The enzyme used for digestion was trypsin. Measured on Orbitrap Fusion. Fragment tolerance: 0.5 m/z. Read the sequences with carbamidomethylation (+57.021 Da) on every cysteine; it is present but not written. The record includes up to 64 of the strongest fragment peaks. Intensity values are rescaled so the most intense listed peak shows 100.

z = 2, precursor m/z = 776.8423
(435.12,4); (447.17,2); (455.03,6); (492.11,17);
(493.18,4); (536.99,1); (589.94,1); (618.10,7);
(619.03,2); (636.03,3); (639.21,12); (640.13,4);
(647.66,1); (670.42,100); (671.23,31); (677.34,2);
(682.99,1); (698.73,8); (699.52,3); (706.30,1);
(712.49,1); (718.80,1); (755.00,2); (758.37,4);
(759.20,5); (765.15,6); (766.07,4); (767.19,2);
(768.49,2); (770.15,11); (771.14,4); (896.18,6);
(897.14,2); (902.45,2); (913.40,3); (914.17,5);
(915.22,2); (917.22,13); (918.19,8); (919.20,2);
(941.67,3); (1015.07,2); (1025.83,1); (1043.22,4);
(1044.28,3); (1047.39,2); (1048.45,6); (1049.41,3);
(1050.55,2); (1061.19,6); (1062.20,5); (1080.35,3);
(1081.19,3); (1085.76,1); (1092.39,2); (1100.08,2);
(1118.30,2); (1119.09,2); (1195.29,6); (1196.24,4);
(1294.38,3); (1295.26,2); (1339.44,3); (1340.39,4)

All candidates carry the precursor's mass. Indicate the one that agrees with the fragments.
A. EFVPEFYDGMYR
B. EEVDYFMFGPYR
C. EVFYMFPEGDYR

B, sequence EEVDYFMFGPYR. The b and y ion matches total 3 for A, 14 for B and 6 for C.

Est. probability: 99%
What each peak is: 435.12 y3; 455.03 b4-H2O; 492.11 y4; 493.18 y4 isotope; 618.10 b5-H2O; 619.03 b5-H2O isotope; 636.03 b5; 639.21 y5; 640.13 y5 isotope; 765.15 b6-H2O; 766.07 b6-H2O isotope; 770.15 y6; 771.14 y6 isotope; 896.18 b7-H2O; 897.14 b7-H2O isotope; 914.17 b7; 915.22 b7 isotope; 917.22 y7; 918.19 y7 isotope; 1043.22 b8-H2O; 1061.19 b8; 1062.20 b8 isotope; 1080.35 y8; 1118.30 b9; 1195.29 y9; 1196.24 y9 isotope; 1294.38 y10; 1295.26 y10 isotope